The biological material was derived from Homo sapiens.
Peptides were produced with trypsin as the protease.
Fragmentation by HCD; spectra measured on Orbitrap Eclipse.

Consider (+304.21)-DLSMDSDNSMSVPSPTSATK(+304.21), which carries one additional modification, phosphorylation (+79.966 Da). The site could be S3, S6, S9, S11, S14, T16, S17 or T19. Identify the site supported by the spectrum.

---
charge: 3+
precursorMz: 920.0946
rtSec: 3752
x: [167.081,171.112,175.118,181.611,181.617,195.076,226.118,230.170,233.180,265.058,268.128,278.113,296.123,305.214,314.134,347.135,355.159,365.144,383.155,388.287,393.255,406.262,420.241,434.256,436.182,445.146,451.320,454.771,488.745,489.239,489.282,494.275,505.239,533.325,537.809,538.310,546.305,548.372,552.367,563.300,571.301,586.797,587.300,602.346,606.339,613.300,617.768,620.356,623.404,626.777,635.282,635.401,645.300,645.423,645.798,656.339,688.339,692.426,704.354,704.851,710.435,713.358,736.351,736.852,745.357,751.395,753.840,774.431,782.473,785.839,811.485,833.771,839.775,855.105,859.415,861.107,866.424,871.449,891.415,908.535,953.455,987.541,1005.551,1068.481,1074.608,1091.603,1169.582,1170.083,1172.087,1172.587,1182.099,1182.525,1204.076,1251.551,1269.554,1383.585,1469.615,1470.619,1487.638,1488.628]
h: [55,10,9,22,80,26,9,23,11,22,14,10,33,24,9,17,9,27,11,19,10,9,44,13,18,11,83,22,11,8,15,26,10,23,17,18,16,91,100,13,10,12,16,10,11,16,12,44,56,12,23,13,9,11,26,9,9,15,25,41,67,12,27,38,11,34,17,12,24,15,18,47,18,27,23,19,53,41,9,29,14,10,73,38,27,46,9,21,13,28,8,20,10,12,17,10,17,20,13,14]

The residue carrying it is S14: (+304.21)-DLSMDSDNSMSVPS(+79.97)PTSATK(+304.21). A modification at S14 accounts for y6 2+ at 454.771, y5 at 811.485 and y6 at 908.535, whereas one at T16 does not. Ion(s) y8 2+ at 586.797, y8 at 1172.587 and b11 at 1487.638: match for S14, no match for S11. Agreement with y6 2+ at 454.771, y4 at 710.435 and y6 at 908.535 is found for S14 but not for S17.

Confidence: very strong, 99%
Ion assignments:
305.214 → cleaved tag
420.241 → b1
451.320 → y1
454.771 → y6 2+
489.282 → y7-H3PO4 2+
533.325 → b2
537.809 → y8-H3PO4 2+
538.310 → y8-H3PO4 2+ isotope
552.367 → y2
586.797 → y8 2+
587.300 → y8 2+ isotope
602.346 → b3-H2O
620.356 → b3
623.404 → y3
692.426 → y4-H2O
710.435 → y4
736.852 → y11-NH3 2+
751.395 → b4
811.485 → y5
866.424 → b5
908.535 → y6
953.455 → b6
1068.481 → b7
1074.608 → y8-H3PO4
1172.587 → y8
1182.525 → b8
1251.551 → b9-H2O
1269.554 → b9
1469.615 → b11-H2O
1470.619 → b11-H2O isotope
1487.638 → b11
1488.628 → b11 isotope